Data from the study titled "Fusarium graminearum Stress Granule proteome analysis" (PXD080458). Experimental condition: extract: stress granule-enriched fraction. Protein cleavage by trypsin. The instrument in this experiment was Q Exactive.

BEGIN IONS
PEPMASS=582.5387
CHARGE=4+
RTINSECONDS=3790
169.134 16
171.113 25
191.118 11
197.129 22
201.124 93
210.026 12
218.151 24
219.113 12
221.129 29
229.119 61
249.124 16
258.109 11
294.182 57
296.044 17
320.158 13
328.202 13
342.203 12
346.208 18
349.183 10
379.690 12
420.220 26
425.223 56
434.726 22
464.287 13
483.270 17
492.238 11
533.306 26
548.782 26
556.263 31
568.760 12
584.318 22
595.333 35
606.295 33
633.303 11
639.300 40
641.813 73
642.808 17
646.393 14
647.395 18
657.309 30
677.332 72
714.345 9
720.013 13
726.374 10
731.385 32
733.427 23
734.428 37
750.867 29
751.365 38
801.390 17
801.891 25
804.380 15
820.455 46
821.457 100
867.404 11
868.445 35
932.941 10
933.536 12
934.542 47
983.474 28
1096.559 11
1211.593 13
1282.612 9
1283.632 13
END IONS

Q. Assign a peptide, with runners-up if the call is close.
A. VAPPVMMTFAADIDHFTHQAK (99%)

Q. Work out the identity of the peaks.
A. internal-PV-CO 169.134; b2 171.113; internal-FA-CO 191.118; internal-PV 197.129; y2-NH3 201.124; y2 218.151; internal-FA 219.113; internal-TF-CO 221.129; internal-DI 229.119; internal-TF 249.124; internal-AAD 258.109; internal-PPV 294.182; y3 346.208; internal-PPVM 425.223; y7^2 434.726; b5 464.287; y4 483.270; y8^2 492.238; y9^2 548.782; internal-PPVMM 556.263; y5 584.318; b6 595.333; y10^2 606.295; y11-NH3^2 633.303; y11^2 641.813; internal-PPVMMT 657.309; y12^2 677.332; b7 726.374; y6 731.385; y13^2 750.867; y13^2+i 751.365; y14^2 801.390; y14^2+i 801.891; y7 868.445; y8 983.474; y9 1096.559; y10 1211.593; y11 1282.612

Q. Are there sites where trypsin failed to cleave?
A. None.